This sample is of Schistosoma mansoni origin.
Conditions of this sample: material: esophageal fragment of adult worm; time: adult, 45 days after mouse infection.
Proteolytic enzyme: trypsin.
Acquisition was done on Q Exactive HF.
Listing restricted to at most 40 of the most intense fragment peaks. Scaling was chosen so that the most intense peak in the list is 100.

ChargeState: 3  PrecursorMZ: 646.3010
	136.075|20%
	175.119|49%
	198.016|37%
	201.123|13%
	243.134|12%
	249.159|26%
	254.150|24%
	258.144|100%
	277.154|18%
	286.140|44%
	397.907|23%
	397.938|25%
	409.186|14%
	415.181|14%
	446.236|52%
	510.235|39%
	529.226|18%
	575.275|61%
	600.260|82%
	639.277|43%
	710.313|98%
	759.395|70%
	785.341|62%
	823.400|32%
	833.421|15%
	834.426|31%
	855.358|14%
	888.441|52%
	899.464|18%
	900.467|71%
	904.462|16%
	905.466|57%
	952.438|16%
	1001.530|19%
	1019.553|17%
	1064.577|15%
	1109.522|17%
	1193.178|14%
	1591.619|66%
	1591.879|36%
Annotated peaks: y(1) 175.119; y(3) 409.186; y(4) 510.235; y(5) 639.277; y(6) 710.313; y(7) 823.400; y(8) 952.438; b(2) 286.140; b(3) 415.181; b(4) 529.226; b(5) 600.260; b(7) 785.341; y(4)-CH4SO 446.236; y(5)-CH4SO 575.275; y(7)-CH4SO 759.395; y(8)-CH4SO 888.441; y(9)-CH4SO 1001.530; a(2) 258.144; internal SL 201.123; internal LE 243.134
Best match: (+57.02)-DLENANASLELAETSM(+15.99)R (confidence 75%)
Neutral mass: 1935.881 Da